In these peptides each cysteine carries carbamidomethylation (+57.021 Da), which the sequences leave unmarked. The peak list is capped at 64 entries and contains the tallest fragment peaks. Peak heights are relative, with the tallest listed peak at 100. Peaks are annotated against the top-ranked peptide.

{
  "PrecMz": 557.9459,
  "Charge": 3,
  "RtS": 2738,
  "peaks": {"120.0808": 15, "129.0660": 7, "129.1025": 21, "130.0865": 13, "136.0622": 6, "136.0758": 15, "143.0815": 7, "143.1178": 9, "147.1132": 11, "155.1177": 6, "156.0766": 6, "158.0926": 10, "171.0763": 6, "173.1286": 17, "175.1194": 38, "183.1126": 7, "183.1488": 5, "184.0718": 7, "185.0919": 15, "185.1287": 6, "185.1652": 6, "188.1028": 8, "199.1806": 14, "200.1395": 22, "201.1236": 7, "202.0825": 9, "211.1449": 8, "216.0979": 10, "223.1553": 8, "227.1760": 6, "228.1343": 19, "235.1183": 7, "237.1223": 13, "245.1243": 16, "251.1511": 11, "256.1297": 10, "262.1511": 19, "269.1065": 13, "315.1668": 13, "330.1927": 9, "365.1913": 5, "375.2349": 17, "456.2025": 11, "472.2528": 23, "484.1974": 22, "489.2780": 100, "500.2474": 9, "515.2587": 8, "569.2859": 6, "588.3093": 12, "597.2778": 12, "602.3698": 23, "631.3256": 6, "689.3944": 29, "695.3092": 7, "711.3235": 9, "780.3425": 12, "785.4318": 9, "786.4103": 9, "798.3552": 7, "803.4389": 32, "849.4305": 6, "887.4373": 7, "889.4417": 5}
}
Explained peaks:
175.1194: y1 +R
262.1511: y2 +S
375.2349: y3 +I
489.2780: y4 +N
689.3944: y6 +SI
803.4389: y7 +N
216.0979: b2 +NT
484.1974: b4 +MH
597.2778: b5 +L
711.3235: b6 +N
798.3552: b7 +S
158.0926: y1-17
245.1243: y2-17
472.2528: y4-17
785.4318: y7-18
786.4103: y7-17
780.3425: b7-18
188.1028: a2
456.2025: a4
569.2859: a5
173.1286: internal SI-28
183.1126: internal SI-18
184.0718: internal NS-18
200.1395: internal LN-28
201.1236: internal SI
202.0825: internal NS
223.1553: internal HL-28
228.1343: internal LN
251.1511: internal HL
269.1065: internal MH
315.1668: internal LNS
365.1913: internal HLN
Peptide: NTMHLNSANSINISR (very high, 99%)
Precursor mass error: +0.0 ppm
Source protein: Threonine synthase (thrC, B4F2U9)
Location: 204-218
Organism: Proteus mirabilis
Observed mass: 1670.816 Da
Stretches of unproven order: N1-T2, M3-H4, S10-I11

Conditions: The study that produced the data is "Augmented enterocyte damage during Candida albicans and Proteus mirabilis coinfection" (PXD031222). The study's record names Candida albicans and Proteus mirabilis HI4320. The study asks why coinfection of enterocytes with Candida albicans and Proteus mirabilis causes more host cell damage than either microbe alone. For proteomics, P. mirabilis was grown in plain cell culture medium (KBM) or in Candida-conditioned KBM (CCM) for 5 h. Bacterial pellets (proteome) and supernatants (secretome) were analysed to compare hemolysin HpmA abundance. Recorded for this sample: strain: HI4320; medium: KBM cell culture medium; treatment: none (unconditioned medium); time: 5 h. Digestion: trypsin. Run on Q Exactive HF.